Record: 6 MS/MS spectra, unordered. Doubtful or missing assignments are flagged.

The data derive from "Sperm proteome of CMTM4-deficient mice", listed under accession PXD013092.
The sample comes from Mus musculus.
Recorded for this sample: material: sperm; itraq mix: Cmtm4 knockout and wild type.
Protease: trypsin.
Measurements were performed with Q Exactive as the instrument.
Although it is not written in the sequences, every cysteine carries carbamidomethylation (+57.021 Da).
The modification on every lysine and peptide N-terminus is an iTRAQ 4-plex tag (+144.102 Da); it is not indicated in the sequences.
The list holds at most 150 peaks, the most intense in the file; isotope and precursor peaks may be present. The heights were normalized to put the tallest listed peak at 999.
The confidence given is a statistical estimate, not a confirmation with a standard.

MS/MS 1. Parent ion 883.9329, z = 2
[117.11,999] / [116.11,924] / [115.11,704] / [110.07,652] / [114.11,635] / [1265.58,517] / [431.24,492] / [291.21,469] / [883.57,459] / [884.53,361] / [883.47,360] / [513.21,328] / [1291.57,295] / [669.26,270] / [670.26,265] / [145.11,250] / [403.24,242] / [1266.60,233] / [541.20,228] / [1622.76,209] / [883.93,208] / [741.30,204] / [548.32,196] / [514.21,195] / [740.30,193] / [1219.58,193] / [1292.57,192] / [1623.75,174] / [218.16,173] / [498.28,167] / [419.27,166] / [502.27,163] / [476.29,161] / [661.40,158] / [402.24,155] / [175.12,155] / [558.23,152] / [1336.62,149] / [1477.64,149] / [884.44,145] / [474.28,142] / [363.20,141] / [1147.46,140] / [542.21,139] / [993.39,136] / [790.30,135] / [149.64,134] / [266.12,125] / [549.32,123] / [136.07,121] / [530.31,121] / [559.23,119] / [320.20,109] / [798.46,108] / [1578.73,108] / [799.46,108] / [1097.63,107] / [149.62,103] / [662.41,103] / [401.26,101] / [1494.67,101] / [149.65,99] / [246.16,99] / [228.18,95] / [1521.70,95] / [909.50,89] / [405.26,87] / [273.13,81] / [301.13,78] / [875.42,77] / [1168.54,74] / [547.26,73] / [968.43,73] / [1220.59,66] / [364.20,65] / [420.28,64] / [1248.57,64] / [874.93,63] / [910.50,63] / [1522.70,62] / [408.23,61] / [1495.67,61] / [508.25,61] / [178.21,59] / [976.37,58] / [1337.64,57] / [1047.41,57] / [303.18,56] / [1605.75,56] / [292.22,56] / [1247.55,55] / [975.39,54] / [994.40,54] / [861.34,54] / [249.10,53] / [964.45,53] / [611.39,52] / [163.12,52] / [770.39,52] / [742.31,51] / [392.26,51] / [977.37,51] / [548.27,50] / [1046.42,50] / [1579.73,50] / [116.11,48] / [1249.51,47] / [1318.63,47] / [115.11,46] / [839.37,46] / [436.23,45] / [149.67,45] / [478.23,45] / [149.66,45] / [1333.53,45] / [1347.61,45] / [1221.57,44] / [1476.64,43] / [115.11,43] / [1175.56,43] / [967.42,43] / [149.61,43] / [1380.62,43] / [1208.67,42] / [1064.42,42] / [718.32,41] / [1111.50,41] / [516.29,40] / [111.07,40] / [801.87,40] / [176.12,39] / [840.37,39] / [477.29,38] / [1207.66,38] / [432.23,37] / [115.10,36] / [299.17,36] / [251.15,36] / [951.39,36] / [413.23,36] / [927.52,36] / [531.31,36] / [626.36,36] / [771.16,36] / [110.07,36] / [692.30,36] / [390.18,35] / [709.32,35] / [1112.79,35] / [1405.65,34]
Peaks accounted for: 114.11 reporter ion, 115.10 reporter ion, 115.11 reporter ion, 115.11 reporter ion, 115.11 reporter ion, 116.11 reporter ion, 116.11 reporter ion, 117.11 reporter ion, 136.07 immonium Y, 145.11 intact tag, 218.16 a1, 246.16 b1, 291.21 y1, 292.22 y1 isotope, 303.18 b2, 403.24 a3, 405.26 y2, 413.23 b3-H2O, 431.24 b3, 432.23 b3 isotope, 476.29 y3, 477.29 y3 isotope, 502.27 b4, 547.26 y8-H2O 2+, 874.93 p-H2O 2+, 875.42 p-NH3 2+, 883.93 p 2+, 884.44 p 2+ isotope, 964.45 y7, 1111.50 y8, 1168.54 y9, 1248.57 y10-NH3, 1265.58 y10, 1266.60 y10 isotope, 1291.57 b11, 1292.57 b11 isotope, 1318.63 y11-H2O, 1336.62 y11, 1337.64 y11 isotope, 1476.64 b13, 1521.70 y13, 1522.70 y13 isotope
Plausible peptides:
  TGQAPGFSYTDANK plus a sodium ion in place of a proton (+21.982 Da), site not determined, probable, 90%

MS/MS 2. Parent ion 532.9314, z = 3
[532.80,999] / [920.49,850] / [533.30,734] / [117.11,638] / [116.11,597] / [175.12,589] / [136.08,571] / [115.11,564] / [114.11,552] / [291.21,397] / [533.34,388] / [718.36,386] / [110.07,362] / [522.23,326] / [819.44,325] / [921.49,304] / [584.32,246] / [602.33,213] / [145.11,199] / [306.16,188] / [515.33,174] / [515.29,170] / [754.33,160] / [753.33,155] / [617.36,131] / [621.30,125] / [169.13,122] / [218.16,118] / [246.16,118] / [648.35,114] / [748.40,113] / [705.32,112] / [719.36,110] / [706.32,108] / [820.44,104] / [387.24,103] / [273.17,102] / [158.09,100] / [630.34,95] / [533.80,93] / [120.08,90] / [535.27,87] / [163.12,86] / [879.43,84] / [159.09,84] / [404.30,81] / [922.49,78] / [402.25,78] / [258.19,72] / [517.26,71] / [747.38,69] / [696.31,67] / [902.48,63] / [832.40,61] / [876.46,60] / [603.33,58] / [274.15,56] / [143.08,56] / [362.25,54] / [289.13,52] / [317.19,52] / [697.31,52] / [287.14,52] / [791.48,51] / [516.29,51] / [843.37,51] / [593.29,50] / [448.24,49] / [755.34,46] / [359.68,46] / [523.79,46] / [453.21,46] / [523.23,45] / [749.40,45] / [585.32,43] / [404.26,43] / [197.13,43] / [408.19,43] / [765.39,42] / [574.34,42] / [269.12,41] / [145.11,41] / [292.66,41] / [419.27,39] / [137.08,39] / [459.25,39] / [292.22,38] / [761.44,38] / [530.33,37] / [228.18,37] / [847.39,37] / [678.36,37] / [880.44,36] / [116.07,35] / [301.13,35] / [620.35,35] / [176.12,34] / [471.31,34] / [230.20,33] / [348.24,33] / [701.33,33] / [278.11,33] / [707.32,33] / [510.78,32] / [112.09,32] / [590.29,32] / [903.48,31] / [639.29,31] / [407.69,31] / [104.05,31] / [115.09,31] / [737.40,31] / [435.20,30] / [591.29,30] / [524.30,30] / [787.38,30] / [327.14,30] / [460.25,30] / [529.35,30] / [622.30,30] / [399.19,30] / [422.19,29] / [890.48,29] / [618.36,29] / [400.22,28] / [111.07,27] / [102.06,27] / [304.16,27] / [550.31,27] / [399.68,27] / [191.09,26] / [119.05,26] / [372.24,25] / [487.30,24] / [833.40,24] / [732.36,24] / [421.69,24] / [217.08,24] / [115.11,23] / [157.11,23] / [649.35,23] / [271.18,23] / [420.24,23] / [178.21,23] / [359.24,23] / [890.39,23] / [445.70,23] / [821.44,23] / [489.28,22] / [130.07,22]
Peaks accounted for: 102.06 immonium E, 104.05 immonium M, 112.09 immonium R-NH3, 114.11 reporter ion, 115.11 reporter ion, 115.11 reporter ion, 116.11 reporter ion, 117.11 reporter ion, 136.08 immonium Y, 137.08 immonium Y isotope, 145.11 intact tag, 157.11 y1-H2O, 158.09 y1-NH3, 175.12 y1, 176.12 y1 isotope, 230.20 a1, 258.19 b1, 289.13 y2-NH3, 306.16 y2, 359.24 a2, 359.68 y6 2+, 387.24 b2, 407.69 y7-H2O 2+, 408.19 y7-NH3 2+, 435.20 y3, 487.30 a3, 515.29 b3, 516.29 b3 isotope, 522.23 y4, 523.23 y4 isotope, 574.34 a4, 584.32 b4-H2O, 585.32 b4-H2O isotope, 602.33 b4, 603.33 b4 isotope, 621.30 y5, 622.30 y5 isotope, 701.33 y6-NH3, 718.36 y6, 719.36 y6 isotope, 737.40 a5, 747.38 b5-H2O, 765.39 b5, 832.40 y7, 833.40 y7 isotope, 879.43 b6, 880.44 b6 isotope
Plausible peptides:
  IEQSYNPVSEMR, confident, 99%

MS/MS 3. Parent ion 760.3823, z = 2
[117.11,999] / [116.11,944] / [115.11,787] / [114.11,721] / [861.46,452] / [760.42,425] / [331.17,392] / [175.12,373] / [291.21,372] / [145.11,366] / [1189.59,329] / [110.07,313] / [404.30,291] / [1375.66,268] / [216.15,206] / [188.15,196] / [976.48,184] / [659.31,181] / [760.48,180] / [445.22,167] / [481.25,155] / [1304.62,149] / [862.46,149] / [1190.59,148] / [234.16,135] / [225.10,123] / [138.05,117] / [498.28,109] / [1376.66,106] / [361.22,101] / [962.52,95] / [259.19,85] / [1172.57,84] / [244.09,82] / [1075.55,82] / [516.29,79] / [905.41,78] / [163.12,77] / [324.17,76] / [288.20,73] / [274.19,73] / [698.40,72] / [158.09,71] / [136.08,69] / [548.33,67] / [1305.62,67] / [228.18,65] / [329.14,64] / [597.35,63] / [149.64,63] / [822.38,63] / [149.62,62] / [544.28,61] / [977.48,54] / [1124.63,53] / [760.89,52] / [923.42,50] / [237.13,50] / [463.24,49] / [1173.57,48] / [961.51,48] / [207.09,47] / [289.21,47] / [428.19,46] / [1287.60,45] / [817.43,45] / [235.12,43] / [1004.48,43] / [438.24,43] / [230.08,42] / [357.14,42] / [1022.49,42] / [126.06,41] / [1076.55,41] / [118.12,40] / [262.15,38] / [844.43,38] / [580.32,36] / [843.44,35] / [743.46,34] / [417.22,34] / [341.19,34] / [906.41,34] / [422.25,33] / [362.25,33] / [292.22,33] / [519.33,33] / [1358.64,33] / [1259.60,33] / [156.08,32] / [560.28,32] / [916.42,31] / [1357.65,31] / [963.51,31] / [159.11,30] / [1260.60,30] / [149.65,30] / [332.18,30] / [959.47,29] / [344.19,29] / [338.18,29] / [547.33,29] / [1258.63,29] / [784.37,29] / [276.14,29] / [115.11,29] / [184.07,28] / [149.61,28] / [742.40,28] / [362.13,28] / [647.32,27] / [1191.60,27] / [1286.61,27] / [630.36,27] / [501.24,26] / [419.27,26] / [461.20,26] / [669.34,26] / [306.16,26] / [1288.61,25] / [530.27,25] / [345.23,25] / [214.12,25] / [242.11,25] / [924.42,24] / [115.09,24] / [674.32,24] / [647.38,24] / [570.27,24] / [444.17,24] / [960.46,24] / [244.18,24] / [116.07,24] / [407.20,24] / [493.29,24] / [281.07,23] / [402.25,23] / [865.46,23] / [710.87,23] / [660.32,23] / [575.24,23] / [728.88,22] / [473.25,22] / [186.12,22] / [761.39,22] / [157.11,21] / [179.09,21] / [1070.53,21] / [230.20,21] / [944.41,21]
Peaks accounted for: 110.07 immonium H, 114.11 reporter ion, 115.11 reporter ion, 115.11 reporter ion, 116.11 reporter ion, 117.11 reporter ion, 118.12 reporter ion isotope, 136.08 immonium Y, 145.11 intact tag, 157.11 y1-H2O, 158.09 y1-NH3, 175.12 y1, 186.12 int. NV-CO, 188.15 a1, 207.09 int. HS-H2O, 214.12 int. NV, 216.15 b1, 225.10 int. HS, 230.08 int. N(deam)N, 237.13 int. VH, 274.19 y2, 306.16 int. VHS-H2O, 324.17 int. VHS, 329.14 int. N(deam)NV, 331.17 b2, 332.18 b2 isotope, 338.18 int. TVH, 344.19 y3-NH3, 361.22 y3, 417.22 a3, 428.19 b3-NH3, 444.17 int. N(deam)NVD, 445.22 b3, 481.25 y4-NH3, 498.28 y4, 501.24 int. YTVH, 516.29 a4, 544.28 b4, 580.32 y5-NH3, 597.35 y5, 659.31 b5, 660.32 b5 isotope, 698.40 y6, 822.38 b6, 843.44 y7-H2O, 844.43 y7-NH3, 861.46 y7, 862.46 y7 isotope, 905.41 b7-H2O, 906.41 b7-H2O isotope, 923.42 b7, 924.42 b7 isotope, 959.47 y8-NH3, 976.48 y8, 977.48 y8 isotope, 1004.48 b8-H2O, 1022.49 b8, 1075.55 y9, 1076.55 y9 isotope, 1172.57 y10-NH3, 1173.57 y10-NH3 isotope, 1189.59 y10, 1190.59 y10 isotope, 1191.60 y10 2nd isotope, 1286.61 y11-H2O, 1287.60 y11-NH3, 1288.61 y11-NH3 isotope, 1304.62 y11, 1305.62 y11 isotope
Plausible peptides:
  AN(deam)NVDYTVHSVR, confident, 99%

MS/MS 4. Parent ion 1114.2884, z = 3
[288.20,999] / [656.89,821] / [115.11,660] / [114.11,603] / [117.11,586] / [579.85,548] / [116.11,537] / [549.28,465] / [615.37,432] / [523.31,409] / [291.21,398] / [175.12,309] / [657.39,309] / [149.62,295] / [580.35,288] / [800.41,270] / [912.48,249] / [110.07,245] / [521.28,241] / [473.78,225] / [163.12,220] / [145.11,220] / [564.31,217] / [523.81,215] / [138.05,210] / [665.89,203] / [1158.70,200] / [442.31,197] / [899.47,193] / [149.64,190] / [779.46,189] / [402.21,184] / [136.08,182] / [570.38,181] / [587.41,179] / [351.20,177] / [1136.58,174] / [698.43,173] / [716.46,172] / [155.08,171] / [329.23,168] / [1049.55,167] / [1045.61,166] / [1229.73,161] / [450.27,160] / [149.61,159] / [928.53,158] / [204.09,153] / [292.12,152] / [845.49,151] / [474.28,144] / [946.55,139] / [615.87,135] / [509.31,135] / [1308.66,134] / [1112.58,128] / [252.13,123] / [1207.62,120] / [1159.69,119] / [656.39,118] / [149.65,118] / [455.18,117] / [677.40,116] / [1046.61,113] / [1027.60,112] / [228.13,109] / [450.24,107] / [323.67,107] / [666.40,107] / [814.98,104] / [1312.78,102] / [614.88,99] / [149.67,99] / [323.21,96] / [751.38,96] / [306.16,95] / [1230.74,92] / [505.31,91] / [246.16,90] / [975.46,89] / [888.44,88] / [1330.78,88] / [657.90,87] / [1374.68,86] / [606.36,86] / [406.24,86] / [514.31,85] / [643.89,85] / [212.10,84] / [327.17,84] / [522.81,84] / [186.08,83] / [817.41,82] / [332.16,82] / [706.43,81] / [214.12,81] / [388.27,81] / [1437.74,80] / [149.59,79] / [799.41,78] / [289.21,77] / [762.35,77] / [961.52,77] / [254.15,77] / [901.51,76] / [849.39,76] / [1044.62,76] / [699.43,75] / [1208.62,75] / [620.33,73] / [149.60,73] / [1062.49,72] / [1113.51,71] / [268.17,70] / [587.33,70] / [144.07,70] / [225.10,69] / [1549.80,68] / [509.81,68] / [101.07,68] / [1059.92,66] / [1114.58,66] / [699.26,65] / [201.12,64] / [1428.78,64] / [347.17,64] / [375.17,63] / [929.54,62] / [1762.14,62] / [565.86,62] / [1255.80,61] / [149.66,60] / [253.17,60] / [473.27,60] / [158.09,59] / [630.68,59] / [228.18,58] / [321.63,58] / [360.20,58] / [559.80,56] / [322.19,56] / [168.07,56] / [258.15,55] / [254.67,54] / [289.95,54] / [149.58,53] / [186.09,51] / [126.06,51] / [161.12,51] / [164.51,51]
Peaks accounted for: 101.07 immonium Q, 114.11 reporter ion, 115.11 reporter ion, 116.11 reporter ion, 117.11 reporter ion, 145.11 intact tag, 254.15 y3 2+, 291.21 y1, 360.20 b2, 473.27 b3, 514.31 b8-H2O 2+, 523.31 b8 2+, 523.81 b8 2+ isotope, 579.85 b9 2+, 580.35 b9 2+ isotope, 615.37 b10 2+, 615.87 b10 2+ isotope, 1027.60 b8-H2O, 1045.61 b8, 1046.61 b8 isotope, 1158.70 b9, 1159.69 b9 isotope, 1229.73 b10, 1230.74 b10 isotope
Plausible peptides:
  SQLGKATALAIM(ox)GDKLWWADQVSEK selected as M+2, unlikely, 30%
  SQLGKATALAIMGDKLW(ox)WADQVSEK selected as M+2, unlikely, 10%
  SQLGKATALAIMGDKLWW(ox)ADQVSEK selected as M+2, unlikely, 10%
  other, possible, 50%

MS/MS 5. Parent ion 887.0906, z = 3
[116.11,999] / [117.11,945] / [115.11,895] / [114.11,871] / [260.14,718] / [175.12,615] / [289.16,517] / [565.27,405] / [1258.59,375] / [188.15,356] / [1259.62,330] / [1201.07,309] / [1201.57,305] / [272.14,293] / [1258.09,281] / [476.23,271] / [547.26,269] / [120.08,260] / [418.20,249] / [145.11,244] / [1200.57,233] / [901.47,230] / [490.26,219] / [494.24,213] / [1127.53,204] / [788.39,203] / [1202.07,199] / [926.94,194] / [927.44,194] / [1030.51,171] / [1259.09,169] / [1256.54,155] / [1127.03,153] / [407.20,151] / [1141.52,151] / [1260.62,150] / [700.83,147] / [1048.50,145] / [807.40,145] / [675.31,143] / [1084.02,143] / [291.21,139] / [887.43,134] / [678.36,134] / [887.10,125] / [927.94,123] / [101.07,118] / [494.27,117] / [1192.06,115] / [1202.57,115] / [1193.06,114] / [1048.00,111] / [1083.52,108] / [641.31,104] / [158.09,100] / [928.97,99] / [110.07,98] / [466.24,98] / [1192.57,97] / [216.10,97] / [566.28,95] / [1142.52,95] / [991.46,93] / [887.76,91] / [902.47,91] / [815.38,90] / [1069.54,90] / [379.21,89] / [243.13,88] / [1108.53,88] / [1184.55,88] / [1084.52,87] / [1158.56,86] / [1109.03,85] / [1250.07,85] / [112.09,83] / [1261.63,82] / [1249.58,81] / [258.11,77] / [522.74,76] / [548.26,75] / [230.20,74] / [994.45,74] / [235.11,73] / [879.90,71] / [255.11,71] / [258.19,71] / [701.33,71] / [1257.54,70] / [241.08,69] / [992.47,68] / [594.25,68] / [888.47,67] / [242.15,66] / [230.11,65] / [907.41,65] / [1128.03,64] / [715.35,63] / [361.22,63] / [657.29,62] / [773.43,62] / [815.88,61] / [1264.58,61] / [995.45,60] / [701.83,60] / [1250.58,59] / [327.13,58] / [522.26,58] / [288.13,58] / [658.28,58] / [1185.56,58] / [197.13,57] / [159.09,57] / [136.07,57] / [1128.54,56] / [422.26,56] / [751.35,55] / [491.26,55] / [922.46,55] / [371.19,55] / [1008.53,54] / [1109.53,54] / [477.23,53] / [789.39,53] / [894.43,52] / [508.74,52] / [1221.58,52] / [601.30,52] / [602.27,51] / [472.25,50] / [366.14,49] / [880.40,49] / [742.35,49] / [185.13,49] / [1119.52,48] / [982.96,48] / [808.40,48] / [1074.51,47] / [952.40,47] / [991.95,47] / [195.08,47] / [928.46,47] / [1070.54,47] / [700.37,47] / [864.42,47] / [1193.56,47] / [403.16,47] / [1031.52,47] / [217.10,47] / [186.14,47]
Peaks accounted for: 101.07 immonium Q, 112.09 immonium R-NH3, 114.11 reporter ion, 115.11 reporter ion, 116.11 reporter ion, 117.11 reporter ion, 120.08 immonium F, 145.11 intact tag, 158.09 y1-NH3, 175.12 y1, 185.13 int. AL, 216.10 int. SQ, 217.10 int. FS-H2O, 230.11 int. TQ, 235.11 int. FS, 242.15 int. QL, 243.13 int. LE, 258.11 int. QE, 260.14 b1, 272.14 y2-NH3, 289.16 y2, 371.19 int. QEL, 379.21 a2, 407.20 b2, 418.20 y3, 466.24 a3, 476.23 b3-H2O, 477.23 b3-H2O isotope, 494.24 b3, 547.26 b4-H2O, 548.26 b4-H2O isotope, 565.27 b4, 566.28 b4 isotope, 657.29 y5-H2O, 658.28 y5-NH3, 675.31 y5, 678.36 b5, 788.39 y6, 789.39 y6 isotope, 807.40 b6, 808.40 b6 isotope, 894.43 b7, 901.47 y7, 902.47 y7 isotope, 926.94 y15 2+, 927.44 y15 2+ isotope, 927.94 y15 2+ 2nd isotope, 991.46 y16 2+, 1030.51 y8, 1031.52 y8 isotope, 1048.00 y17 2+, 1048.50 y17 2+ isotope, 1074.51 y18-H2O 2+, 1083.52 y18 2+, 1084.02 y18 2+ isotope, 1084.52 y18 2+ 2nd isotope, 1127.03 y19 2+, 1127.53 y19 2+ isotope, 1128.03 y19 2+ 2nd isotope, 1128.54 y19 2+ 3rd isotope, 1158.56 y9, 1192.06 y20-NH3 2+, 1192.57 y20-NH3 2+ isotope, 1193.06 y20-NH3 2+ 2nd isotope, 1193.56 y20-NH3 2+ 3rd isotope, 1200.57 y20 2+, 1201.07 y20 2+ isotope, 1201.57 y20 2+ 2nd isotope, 1202.07 y20 2+ 3rd isotope, 1259.62 y10, 1260.62 y10 isotope, 1261.63 y10 2nd isotope
Plausible peptides:
  DFSALESQLQDTQELLQEENR + a sodium ion in place of a proton (+21.982 Da) (site open), probable, 90%

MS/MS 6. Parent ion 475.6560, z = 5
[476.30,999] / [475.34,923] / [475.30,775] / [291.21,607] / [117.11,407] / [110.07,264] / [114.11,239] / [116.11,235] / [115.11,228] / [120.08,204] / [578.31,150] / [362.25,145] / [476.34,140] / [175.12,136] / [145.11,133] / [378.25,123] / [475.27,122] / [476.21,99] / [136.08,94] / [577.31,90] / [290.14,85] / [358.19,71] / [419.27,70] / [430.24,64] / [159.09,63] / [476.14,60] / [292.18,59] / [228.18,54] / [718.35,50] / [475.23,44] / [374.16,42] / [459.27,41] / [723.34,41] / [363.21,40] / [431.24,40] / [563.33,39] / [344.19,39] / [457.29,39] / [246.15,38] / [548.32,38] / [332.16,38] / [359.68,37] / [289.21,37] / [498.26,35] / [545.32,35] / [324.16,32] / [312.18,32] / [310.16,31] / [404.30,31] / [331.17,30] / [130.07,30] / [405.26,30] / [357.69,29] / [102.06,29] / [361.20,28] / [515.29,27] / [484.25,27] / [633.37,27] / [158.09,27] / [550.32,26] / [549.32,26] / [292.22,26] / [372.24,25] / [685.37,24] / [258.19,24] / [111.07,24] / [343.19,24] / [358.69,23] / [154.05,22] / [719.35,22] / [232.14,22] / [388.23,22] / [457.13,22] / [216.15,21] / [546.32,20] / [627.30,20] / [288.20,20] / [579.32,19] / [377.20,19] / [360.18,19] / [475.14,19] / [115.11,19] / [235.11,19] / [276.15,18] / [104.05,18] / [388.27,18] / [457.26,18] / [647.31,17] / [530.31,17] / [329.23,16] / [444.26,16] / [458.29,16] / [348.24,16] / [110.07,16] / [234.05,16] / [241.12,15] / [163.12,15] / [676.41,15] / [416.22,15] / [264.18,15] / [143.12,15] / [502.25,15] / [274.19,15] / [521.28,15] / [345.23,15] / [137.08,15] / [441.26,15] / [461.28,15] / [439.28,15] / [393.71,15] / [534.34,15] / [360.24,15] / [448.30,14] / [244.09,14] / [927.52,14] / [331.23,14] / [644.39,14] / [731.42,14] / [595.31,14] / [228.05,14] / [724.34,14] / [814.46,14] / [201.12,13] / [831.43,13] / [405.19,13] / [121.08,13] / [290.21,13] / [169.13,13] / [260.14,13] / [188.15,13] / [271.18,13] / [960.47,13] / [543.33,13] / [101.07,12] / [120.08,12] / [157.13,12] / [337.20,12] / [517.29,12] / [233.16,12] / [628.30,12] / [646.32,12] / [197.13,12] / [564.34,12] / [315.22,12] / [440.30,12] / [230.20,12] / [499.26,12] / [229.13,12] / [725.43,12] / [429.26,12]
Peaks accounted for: 101.07 immonium Q, 102.06 immonium E, 104.05 immonium M, 110.07 immonium H, 111.07 immonium H isotope, 114.11 reporter ion, 115.11 reporter ion, 115.11 reporter ion, 116.11 reporter ion, 117.11 reporter ion, 120.08 immonium F, 121.08 immonium F isotope, 136.08 immonium Y, 137.08 immonium Y isotope, 145.11 intact tag, 229.13 y5 3+, 235.11 int. AY, 244.09 int. DQ, 274.19 y1-NH3, 276.15 b1, 291.21 y1, 292.22 y1 isotope, 324.16 b4 2+, 343.19 y5 2+, 345.23 y2-NH3, 359.68 b5 2+, 360.18 b5 2+ isotope, 362.25 y2, 419.27 y3, 484.25 b3, 521.28 y8 2+, 530.31 y4-H2O, 548.32 y4, 549.32 y4 isotope, 647.31 b4, 685.37 y5, 718.35 b5, 719.35 b5 isotope, 831.43 b6, 960.47 b7
Plausible peptides:
  MHAYALELLFDQLHEGAK, confident, 99%